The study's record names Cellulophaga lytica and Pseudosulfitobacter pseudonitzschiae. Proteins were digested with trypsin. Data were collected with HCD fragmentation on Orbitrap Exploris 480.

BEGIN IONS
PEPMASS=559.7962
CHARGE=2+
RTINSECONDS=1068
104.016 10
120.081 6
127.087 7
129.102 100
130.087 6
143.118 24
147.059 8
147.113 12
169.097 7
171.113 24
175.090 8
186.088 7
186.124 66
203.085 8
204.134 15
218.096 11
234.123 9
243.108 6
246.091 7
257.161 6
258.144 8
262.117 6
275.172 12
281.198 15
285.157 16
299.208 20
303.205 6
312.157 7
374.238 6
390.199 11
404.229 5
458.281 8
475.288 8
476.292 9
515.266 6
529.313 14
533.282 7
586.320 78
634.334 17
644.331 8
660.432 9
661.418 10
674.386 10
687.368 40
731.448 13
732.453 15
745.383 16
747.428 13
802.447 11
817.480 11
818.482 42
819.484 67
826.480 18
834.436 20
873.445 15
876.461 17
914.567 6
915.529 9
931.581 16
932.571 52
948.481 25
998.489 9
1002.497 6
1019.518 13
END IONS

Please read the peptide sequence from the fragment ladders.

A neutral mass of 1117.578 Da follows from the precursor at m/z 559.7962 with charge 2+.

The y ladder begins at 19.018 (water plus a proton) and is read from the C-terminus:
y1 147.113: +128.095 = K
y2 275.172: +128.059 = Q
y3 390.199: +115.027 = D
y5 586.320: +196.121 = a gap, perhaps P + V
y6 687.368: +101.048 = T
y7 834.436: +147.068 = F
y8 948.481: +114.045 = N
y9 1019.518: +71.037 = A
Gap from the last y ion to MH+: 99.07 = V

b fragments, read from the N-terminus, starting with one proton (1.007):
b2 171.113: +170.106 = a gap, perhaps A + V, or G + L/I
b3 285.157: +114.044 = N

Sequence with mass gaps: VANFT[196.121]DQK.

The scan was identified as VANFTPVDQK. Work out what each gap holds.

Gap 196.121 -> PV (196.121)
Its calculated mass is 1117.577 Da, and the precursor gives 1117.578.

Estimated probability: 99%
Peak labels:
y1 147.113
y2 275.172
y3 390.199
y5 586.320
y6 687.368
y7 834.436
y8 948.481
y9 1019.518
b2 171.113
b3 285.157
y1-H2O 129.102
y1-NH3 130.087
y2-NH3 258.144
y9-NH3 1002.497
b5-H2O 515.266
a2 143.118
a3 257.161
internal PVD 312.157
imm. F 120.081
Likely also present: GKISAAITAVGK/2 at m/z 558.34, with b2 186.124, y2 204.134, b3 299.208, y3 303.205, y4 374.238, y5 475.288, y9 817.480